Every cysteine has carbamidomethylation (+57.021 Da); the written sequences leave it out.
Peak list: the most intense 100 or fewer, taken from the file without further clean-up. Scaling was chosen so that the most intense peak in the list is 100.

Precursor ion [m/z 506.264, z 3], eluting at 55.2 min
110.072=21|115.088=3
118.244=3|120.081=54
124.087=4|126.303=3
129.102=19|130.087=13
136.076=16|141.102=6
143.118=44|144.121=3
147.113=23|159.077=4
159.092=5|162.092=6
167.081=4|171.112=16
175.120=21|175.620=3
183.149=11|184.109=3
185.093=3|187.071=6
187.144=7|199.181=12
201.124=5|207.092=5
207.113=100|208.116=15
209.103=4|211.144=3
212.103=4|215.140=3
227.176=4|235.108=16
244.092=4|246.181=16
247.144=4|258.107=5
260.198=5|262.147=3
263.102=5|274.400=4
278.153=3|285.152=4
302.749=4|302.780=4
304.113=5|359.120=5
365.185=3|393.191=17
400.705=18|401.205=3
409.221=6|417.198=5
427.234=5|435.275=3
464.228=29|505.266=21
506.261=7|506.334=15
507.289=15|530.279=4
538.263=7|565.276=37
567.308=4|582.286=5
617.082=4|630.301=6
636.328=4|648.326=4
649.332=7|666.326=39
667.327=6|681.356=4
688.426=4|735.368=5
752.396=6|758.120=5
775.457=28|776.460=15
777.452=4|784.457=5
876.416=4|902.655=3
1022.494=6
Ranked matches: {"AVNPLGEAVTTASMR": 0.99}
Modifications: none
Monoisotopic mass: 1515.7715 Da
Explained intensity: 28%
Bond coverage: 10 of 14
From protein: Titin (sls, Q9I7U4)
Residues: 2433-2447
Organism: Drosophila melanogaster
Neutral mass: 1515.770 Da
Stretches of unproven order: A1-V2, P4-L5, G6-E7, S13-M14
Annotated peaks:
mz,ion
175.120,y1
393.191,y3
464.228,y4
565.276,y5
666.326,y6
1022.494,y10
171.112,b2
285.152,b3
681.356,b7
752.396,b8
365.185,b4-NH3
735.368,b8-NH3
143.118,a2
506.261,precursor³⁺
258.107,internal-GEA
401.205,internal-EAVT
144.121,a2 iso1
667.327,y6 iso1

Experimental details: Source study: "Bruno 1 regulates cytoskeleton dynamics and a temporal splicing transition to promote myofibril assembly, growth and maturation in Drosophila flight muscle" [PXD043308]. Organism of origin: Drosophila melanogaster. The sample: material: flight muscle. Digest: trypsin. Fragmentation was carried out by HCD, with Q Exactive HF as the instrument.